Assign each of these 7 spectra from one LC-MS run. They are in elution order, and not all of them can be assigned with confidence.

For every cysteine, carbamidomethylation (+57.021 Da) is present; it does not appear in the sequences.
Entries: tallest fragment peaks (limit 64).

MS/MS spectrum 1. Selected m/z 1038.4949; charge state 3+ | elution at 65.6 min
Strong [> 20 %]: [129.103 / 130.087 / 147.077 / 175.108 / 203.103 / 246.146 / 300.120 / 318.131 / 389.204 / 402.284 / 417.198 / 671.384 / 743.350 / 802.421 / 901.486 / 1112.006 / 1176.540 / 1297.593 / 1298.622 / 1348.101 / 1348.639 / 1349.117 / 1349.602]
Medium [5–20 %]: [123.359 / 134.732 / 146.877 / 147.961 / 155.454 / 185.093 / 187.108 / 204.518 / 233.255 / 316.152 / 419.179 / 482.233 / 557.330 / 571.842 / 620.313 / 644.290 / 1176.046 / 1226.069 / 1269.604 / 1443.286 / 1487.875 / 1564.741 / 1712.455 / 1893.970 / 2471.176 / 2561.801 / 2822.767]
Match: TTDVTGSVESVETDKGEETN[Deamidated]MVMPGDRVK via the M+1 peak (fair) / TTDVTGSVESVETDKGEETNMVMPGDRVK via the M+2 peak (speculative)
Deamidation and a 13C precursor both add about 1 Da.
Peak annotations, assuming the first:
- b3+, 318.13
- y25++, 1348.64
- y6+, 671.38
- b3-H2O+, 300.12
- a4+, 389.20
- y21++, 1176.54
- y7+, 802.42
- a2+, 175.11
- y20++, 1112.01
- y1-NH3+, 130.09
- b4+, 417.20
- y3+, 402.28
- y1-H2O+, 129.10
- b2+, 203.10
- b8-H2O+, 743.35
- y8+, 901.49
- int SV, 187.11
- y22++, 1226.07
- b2-H2O+, 185.09
- int TDV, 316.15
- y23++, 1269.60
- b7-H2O+, 644.29

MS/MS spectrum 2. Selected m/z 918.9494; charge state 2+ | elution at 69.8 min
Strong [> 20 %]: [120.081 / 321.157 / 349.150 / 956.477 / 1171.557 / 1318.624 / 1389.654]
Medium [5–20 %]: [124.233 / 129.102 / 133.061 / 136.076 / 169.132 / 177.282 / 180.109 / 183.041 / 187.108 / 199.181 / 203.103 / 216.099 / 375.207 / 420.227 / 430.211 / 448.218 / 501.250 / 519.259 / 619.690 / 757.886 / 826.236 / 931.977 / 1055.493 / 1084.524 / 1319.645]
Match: GSGFVAFSQPEEANRAVA (good)
Mass error: +2.2 ppm | Bonds covered: 6 of 17 | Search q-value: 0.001
Peak annotations:
- y9+, 956.48
- y11+, 1171.56
- y13+, 1389.65
- y12+, 1318.62
- immonium F, 120.08
- b4+, 349.15
- y10+, 1084.52
- b6+, 519.26
- b5-H2O+, 430.21
- b5+, 448.22
- b6-H2O+, 501.25

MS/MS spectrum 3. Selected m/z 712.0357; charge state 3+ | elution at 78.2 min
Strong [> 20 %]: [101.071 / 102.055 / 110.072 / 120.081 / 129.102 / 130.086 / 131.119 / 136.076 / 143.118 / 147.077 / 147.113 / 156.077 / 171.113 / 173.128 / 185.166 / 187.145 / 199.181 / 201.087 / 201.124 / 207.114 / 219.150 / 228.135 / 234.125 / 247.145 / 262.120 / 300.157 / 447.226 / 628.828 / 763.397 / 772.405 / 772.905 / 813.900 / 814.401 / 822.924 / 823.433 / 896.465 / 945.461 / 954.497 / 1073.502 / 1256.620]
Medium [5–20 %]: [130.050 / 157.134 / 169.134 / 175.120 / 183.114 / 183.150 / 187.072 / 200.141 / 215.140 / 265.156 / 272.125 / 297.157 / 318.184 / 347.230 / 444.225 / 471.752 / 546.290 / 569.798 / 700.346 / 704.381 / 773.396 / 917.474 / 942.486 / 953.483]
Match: GGINFTSTVSNTHLDLETVK via the M+1 peak (good)
Bonds covered: 8 of 19 | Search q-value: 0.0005
Peak annotations:
- immonium F, 120.08
- b3+, 228.14
- y15++ isotope, 823.43
- y15++, 822.92
- y1-H2O+, 129.10
- y14++ isotope, 772.91
- y1+, 147.11
- y14++, 772.41
- immonium H, 110.07
- y16++, 896.47
- y11++, 628.83
- y14-H2O++, 763.40
- immonium E, 102.06
- y1-NH3+, 130.09
- y3+, 347.23
- a3+, 200.14
- y6+, 704.38
- y17++, 953.48

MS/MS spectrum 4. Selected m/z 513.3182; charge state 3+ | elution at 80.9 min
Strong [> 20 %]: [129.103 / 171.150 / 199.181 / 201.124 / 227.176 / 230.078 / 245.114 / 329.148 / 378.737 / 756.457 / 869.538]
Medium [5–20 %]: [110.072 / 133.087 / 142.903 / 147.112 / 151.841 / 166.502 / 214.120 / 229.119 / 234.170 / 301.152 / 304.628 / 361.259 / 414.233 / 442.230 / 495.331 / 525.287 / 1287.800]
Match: LLLDGGVIPGIKVDK via the M+1 peak (good)
Bonds covered: 4 of 14 | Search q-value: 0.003
Peak annotations:
- y7+, 756.46
- a2+, 199.18
- b2+, 227.18
- y2-NH3+, 245.11
- int DGG, 230.08
- y8+, 869.54
- y7++, 378.74
- y1-H2O+, 129.10
- int LD-CO, 201.12
- int LD, 229.12
- y1+, 147.11

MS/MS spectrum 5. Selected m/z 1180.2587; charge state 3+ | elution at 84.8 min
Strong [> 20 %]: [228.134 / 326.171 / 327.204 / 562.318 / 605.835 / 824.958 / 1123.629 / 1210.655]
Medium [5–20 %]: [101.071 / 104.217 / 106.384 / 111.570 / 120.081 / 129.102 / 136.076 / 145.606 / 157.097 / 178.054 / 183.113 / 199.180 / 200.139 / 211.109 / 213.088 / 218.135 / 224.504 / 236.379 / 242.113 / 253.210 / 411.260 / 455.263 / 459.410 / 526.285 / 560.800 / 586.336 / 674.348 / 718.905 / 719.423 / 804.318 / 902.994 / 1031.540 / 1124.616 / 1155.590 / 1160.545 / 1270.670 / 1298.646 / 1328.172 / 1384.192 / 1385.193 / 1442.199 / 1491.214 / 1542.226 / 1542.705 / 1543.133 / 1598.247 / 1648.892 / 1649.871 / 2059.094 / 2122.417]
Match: LNVQSNDNNTQTFEQGVPDLISPPVRPPGFEK via the M+1 peak (fair) / LNVQSNDN[Deamidated]NTQTFEQGVPDLISPPVRPPGFEK (speculative) / LNVQSN[Deamidated]DNNTQTFEQGVPDLISPPVRPPGFEK (speculative) / LNVQSNDNN[Deamidated]TQTFEQGVPDLISPPVRPPGFEK (speculative)
Deamidation and a 13C precursor both add about 1 Da.
Peak annotations, assuming the first:
- b2+, 228.13
- y15++, 824.96
- y10++, 562.32
- y11++, 605.84
- y10+, 1123.63
- int PDL, 326.17
- y11+, 1210.66
- b3+, 327.20
- int PD, 213.09
- int PDLIS, 526.29
- y17++, 902.99
- y6+, 674.35
- int LISP, 411.26
- y15+, 1648.89
- immonium F, 120.08
- y13++, 718.91
- b2-NH3+, 211.11
- int GV, 157.10
- y21++, 1155.59
- immonium Q, 101.07
- y1-H2O+, 129.10
- y28++, 1542.23
- b4+, 455.26
- y19++, 1031.54
- y25++, 1384.19
- a2+, 200.14

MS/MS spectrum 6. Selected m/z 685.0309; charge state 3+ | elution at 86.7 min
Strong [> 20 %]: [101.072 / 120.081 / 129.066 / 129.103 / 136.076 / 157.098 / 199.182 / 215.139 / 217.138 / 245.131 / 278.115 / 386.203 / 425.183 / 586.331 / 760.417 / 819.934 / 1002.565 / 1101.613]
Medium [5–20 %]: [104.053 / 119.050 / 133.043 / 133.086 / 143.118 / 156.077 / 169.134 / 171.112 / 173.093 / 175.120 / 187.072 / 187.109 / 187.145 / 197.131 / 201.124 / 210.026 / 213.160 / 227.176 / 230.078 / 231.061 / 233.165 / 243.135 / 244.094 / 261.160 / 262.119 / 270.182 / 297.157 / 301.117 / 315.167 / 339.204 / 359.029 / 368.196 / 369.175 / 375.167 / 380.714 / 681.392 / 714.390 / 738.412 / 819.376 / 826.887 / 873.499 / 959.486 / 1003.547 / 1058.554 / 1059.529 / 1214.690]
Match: AGDGLYNFIVEIPKETSAK via the M+1 peak (firm)
Bonds covered: 11 of 18 | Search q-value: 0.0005
Peak annotations:
- y1-H2O+, 129.10
- immonium Y, 136.08
- y7+, 760.42
- y10+, 1101.61
- b2+, 129.07
- immonium F, 120.08
- a2+, 101.07
- y9+, 1002.57
- y14++, 819.93
- int YNF, 425.18
- y8+, 873.50
- b4+, 301.12
- b3+, 244.09
- y11+, 1214.69
- y12++, 681.39
- y13++, 738.41
- y7++, 380.71
- y2-NH3+, 201.12
- int GDG, 230.08

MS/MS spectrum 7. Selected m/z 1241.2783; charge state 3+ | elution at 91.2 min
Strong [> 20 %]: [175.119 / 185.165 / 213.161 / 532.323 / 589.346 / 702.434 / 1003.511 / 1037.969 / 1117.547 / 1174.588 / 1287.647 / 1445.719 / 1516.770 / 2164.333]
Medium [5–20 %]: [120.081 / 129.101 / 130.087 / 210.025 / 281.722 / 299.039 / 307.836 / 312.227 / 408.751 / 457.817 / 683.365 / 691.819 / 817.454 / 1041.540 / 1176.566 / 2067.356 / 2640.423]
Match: VIVSENGDKVDTGMSGIDDSALASAIGNGEDLGPFIR via the M+2 peak (good)
Bonds covered: 14 of 36 | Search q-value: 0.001
Peak annotations:
- y11+, 1174.59
- y5+, 589.35
- y12+, 1287.65
- b2+, 213.16
- y1+, 175.12
- y9+, 1003.51
- b14+, 1445.72
- a2+, 185.17
- y10+, 1117.55
- y6+, 702.43
- y15+, 1516.77
- y4+, 532.32
- b10+, 1041.54
- y7+, 817.45
- b3+, 312.23
- immonium F, 120.08

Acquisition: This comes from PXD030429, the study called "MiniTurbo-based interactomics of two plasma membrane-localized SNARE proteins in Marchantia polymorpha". The origin of the sample is Marchantia polymorpha. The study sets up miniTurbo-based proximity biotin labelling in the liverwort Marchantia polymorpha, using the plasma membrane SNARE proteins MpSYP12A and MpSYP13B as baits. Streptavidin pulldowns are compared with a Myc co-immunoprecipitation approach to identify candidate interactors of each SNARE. The protease here was trypsin. Run on Q Exactive, fragmented with HCD.